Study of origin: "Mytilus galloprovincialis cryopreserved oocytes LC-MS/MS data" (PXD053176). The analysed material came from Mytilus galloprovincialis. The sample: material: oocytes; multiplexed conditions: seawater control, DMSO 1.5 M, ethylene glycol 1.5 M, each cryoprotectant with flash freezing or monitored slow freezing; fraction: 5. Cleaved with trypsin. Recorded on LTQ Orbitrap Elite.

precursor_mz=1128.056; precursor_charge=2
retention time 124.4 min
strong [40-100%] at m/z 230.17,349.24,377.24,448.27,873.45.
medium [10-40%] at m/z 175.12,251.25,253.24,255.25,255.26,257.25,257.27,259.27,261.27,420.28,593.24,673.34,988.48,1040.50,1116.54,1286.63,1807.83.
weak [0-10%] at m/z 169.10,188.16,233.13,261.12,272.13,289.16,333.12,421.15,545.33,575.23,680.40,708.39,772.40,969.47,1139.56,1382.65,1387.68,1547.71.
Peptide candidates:
* [TMT6plex]-FAPYC[Carbamidomethyl]TAVQDTVGQAQNR (99%)
PTMs: a TMT 6/10/11-plex tag on the N-terminus and carbamidomethylation on C5 | Formula: C94[13C]4H152N27[15N]O31S | Share of listed intensity explained: 72% | Measured neutral mass: 2254.097 Da
Interpreted peaks:
* 230.17 = intact tag
* 377.24 = b1
* 873.45 = y8
* 349.24 = a1
* 448.27 = b2
* 1807.83 = y16
* 420.28 = a2
* 175.12 = y1
* 593.24 = internal-PYC[Carbamidomethyl]TA
* 673.34 = y6
* 1286.63 = y12
* 988.48 = y9
* 1040.50 = b7
* 1116.54 = y10
* 272.13 = y2-17
* 772.40 = y7
* 1139.56 = b8
* 421.15 = internal-PYC[Carbamidomethyl]
* 233.13 = internal-PY-28
* 261.12 = internal-PY
* 1547.71 = y14
* 333.12 = internal-C[Carbamidomethyl]TA
* 1387.68 = y13
* 680.40 = a4
* 969.47 = b6
* 708.39 = b4
* 545.33 = b3
* 289.16 = y2
* 169.10 = internal-AP
* 1382.65 = b10